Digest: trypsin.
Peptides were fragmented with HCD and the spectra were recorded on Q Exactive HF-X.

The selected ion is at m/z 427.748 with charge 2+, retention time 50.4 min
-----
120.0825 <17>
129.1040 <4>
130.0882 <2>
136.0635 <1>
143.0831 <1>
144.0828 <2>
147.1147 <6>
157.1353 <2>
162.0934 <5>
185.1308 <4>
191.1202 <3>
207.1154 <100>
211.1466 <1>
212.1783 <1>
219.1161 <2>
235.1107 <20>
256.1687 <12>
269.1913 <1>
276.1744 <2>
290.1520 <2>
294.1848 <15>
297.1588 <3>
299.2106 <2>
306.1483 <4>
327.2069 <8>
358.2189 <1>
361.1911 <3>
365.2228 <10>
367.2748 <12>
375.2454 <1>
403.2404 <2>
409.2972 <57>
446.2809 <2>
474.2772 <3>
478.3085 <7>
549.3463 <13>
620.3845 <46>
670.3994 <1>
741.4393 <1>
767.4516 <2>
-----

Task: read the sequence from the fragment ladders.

Neutral mass 853.481 Da (precursor m/z 427.748, 2+).

We read the y series from the C-terminus, starting from water plus a proton (19.018):
y1 147.1147: +128.0969 = K
y2 294.1848: +147.0701 = F
y3 365.2228: +71.0380 = A
y4 478.3085: +113.0857 = L/I
y5 549.3463: +71.0378 = A
y6 620.3845: +71.0382 = A
y7 767.4516: +147.0671 = F
What remains between the final y ion and the whole peptide (MH+)? 87.04 = S

The b ions, taken from the N-terminus, build up from a proton (1.007):
b2 235.1107: +234.1034 = maybe A + Y, or F + S, or H + P; order not shown
b3 306.1483: +71.0376 = A

The match is SFAALAFK (calculated mass 853.470 Da). The ladders do not distinguish L from I.

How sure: firm, 99%
Fragment ions:
y1+ +K 147.1147
y2+ +F 294.1848
y3+ +A 365.2228
y4+ +L 478.3085
y5+ +A 549.3463
y6+ +A 620.3845
y7+ +F 767.4516
b2+ +SF 235.1107
b3+ +A 306.1483
y1-H2O+ 129.1040
y1-NH3+ 130.0882
y2-H2O+ 276.1744
a2+ 207.1154
int. AA 143.0831
int. AL-CO 157.1353
int. AL 185.1308
int. FA-CO 191.1202
int. FA 219.1161
int. AAL 256.1687
int. FAA 290.1520
int. AALA 327.2069
int. FAAL 403.2404
imm(F) 120.0825